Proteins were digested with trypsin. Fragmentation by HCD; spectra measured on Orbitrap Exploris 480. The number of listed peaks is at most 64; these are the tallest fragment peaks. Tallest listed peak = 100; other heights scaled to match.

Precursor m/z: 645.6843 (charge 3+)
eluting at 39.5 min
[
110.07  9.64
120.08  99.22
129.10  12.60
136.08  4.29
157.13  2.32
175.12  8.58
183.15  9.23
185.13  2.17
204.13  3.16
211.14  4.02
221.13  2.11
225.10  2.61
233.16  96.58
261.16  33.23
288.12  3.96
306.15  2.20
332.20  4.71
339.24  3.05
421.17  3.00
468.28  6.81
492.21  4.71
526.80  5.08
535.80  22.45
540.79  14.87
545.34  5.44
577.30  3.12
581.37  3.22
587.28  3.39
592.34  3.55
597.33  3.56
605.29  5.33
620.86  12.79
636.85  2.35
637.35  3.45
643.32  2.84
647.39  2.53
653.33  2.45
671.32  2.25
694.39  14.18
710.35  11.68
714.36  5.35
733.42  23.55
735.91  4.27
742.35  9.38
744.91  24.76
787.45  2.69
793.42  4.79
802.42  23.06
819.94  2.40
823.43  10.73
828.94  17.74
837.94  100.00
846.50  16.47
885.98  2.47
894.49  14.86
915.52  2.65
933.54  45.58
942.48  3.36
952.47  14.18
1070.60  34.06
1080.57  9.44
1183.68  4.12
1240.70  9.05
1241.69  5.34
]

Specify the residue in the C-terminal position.
It is arginine (R).

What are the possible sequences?
FLADTFGLHSLSTGSLLR (prob. 0.99)

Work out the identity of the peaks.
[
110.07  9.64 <Imm-H>
120.08  99.22 <Imm-F>
129.10  12.60 <unknown>
136.08  4.29 <unknown>
157.13  2.32 <internal LA-CO>
175.12  8.58 <y1>
183.15  9.23 <unknown>
185.13  2.17 <internal LA>
204.13  3.16 <unknown>
211.14  4.02 <unknown>
221.13  2.11 <unknown>
225.10  2.61 <internal HS>
233.16  96.58 <a2>
261.16  33.23 <b2>
288.12  3.96 <internal ADT>
306.15  2.20 <internal TFG>
332.20  4.71 <b3>
339.24  3.05 <unknown>
421.17  3.00 <internal DTFG>
468.28  6.81 <unknown>
492.21  4.71 <unknown>
526.80  5.08 <y10-H2O²⁺>
535.80  22.45 <y10²⁺>
540.79  14.87 <unknown>
545.34  5.44 <y5>
577.30  3.12 <unknown>
581.37  3.22 <unknown>
587.28  3.39 <unknown>
592.34  3.55 <y11²⁺>
597.33  3.56 <unknown>
605.29  5.33 <unknown>
620.86  12.79 <y12²⁺>
636.85  2.35 <unknown>
637.35  3.45 <unknown>
643.32  2.84 <unknown>
647.39  2.53 <unknown>
653.33  2.45 <unknown>
671.32  2.25 <unknown>
694.39  14.18 <y13²⁺>
710.35  11.68 <unknown>
714.36  5.35 <unknown>
733.42  23.55 <y7>
735.91  4.27 <y14-H2O²⁺>
742.35  9.38 <unknown>
744.91  24.76 <y14²⁺>
787.45  2.69 <unknown>
793.42  4.79 <y15-H2O²⁺>
802.42  23.06 <y15²⁺>
819.94  2.40 <unknown>
823.43  10.73 <unknown>
828.94  17.74 <y16-H2O²⁺>
837.94  100.00 <y16²⁺>
846.50  16.47 <y8>
885.98  2.47 <y17-NH3²⁺>
894.49  14.86 <y17²⁺>
915.52  2.65 <y9-H2O>
933.54  45.58 <y9>
942.48  3.36 <unknown>
952.47  14.18 <unknown>
1070.60  34.06 <y10>
1080.57  9.44 <unknown>
1183.68  4.12 <y11>
1240.70  9.05 <y12>
1241.69  5.34 <unknown>
]